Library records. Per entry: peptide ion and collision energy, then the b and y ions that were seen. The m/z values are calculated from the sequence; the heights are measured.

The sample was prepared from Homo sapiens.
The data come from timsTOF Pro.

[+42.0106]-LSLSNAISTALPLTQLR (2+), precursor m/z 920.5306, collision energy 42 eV
243.134, 113 [b2];
288.203, 46 [y2];
356.218, 250 [b3];
416.262, 137 [y3];
443.250, 168 [b4];
517.309, 214 [y4];
557.293, 153 [b5];
628.330, 1000 [b6];
630.393, 105 [y5];
727.446, 517 [y6];
741.414, 275 [b7];
828.446, 139 [b8];
840.530, 170 [y7];
911.567, 183 [y8];
1000.531, 116 [b10];
1012.615, 80 [y9];
1099.647, 323 [y10];
1113.615, 25 [b11];
1212.731, 111 [y11];
1283.768, 46 [y12];
1397.811, 69 [y13];
1484.843, 44 [y14]

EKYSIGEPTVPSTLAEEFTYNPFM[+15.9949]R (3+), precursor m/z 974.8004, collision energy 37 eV
469.223, 226 [y3];
566.276, 496 [y4];
621.324, 313 [b5];
680.318, 478 [y5];
695.348, 965 [b13 2+];
787.409, 644 [b15 2+];
807.388, 461 [b7];
843.382, 278 [y6];
909.922, 1000 [y15 2+];
944.429, 504 [y7];
959.456, 417 [y16 2+];
989.986, 443 [b18 2+];
1040.510, 792 [b19 2+];
1058.506, 478 [y18 2+];
1091.498, 96 [y8];
1104.557, 644 [b10];
1123.028, 469 [y19 2+];
1151.538, 330 [y20 2+];
1179.063, 496 [b21 2+];
1220.541, 313 [y9];
1349.583, 339 [y10];
1389.690, 183 [b13];
1502.774, 409 [b14]

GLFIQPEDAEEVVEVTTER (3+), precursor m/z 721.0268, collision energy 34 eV
304.162, 221 [y2];
318.181, 783 [b3];
405.209, 459 [y3];
417.222, 250 [y7 2+];
431.265, 235 [b4];
506.257, 706 [y4];
559.324, 320 [b5];
605.325, 1000 [y5];
734.368, 709 [y6];
753.352, 48 [y13 2+];
785.419, 107 [b7];
801.878, 493 [y14 2+];
833.436, 629 [y7];
900.446, 312 [b8];
932.505, 147 [y8];
971.483, 180 [b9];
1061.547, 165 [y9];
1100.526, 154 [b10];
1190.590, 125 [y10];
1229.568, 136 [b11];
1261.627, 136 [y11];
1376.654, 224 [y12];
1427.705, 206 [b13]

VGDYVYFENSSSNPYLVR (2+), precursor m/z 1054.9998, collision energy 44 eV
272.124, 350 [b3];
274.187, 417 [y2];
387.271, 306 [y3];
435.187, 752 [b4];
534.256, 942 [b5];
550.335, 143 [y4];
647.388, 1000 [y5];
697.319, 877 [b6];
761.430, 248 [y6];
844.388, 377 [b7];
848.462, 328 [y7];
935.495, 301 [y8];
973.430, 94 [b8];
1022.527, 317 [y9];
1087.473, 141 [b9];
1136.569, 364 [y10];
1174.505, 69 [b10];
1261.537, 27 [b11];
1265.612, 91 [y11];
1348.569, 85 [b12];
1412.680, 199 [y12];
1462.612, 174 [b13];
1575.744, 281 [y13];
1674.812, 51 [y14]

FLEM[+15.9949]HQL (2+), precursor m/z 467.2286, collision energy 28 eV
390.202, 416 [b3];
397.219, 672 [y3];
544.255, 264 [y4];
673.297, 1000 [y5];
674.297, 376 [b5];
786.381, 288 [y6];
802.355, 112 [b6]

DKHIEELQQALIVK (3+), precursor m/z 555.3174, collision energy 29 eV
244.129, 471 [b2];
246.181, 80 [y2];
359.265, 326 [y3];
381.188, 804 [b3];
433.224, 457 [b7 2+];
472.349, 710 [y4];
494.272, 297 [b4];
497.254, 551 [b8 2+];
543.386, 580 [y5];
561.283, 406 [b9 2+];
596.801, 529 [b10 2+];
623.315, 167 [b5];
653.344, 384 [b11 2+];
671.445, 1000 [y6];
710.912, 609 [y12 2+];
752.357, 775 [b6];
799.504, 638 [y7];
865.441, 630 [b7];
993.500, 94 [b8];
1041.630, 290 [y9];
1192.596, 152 [b10]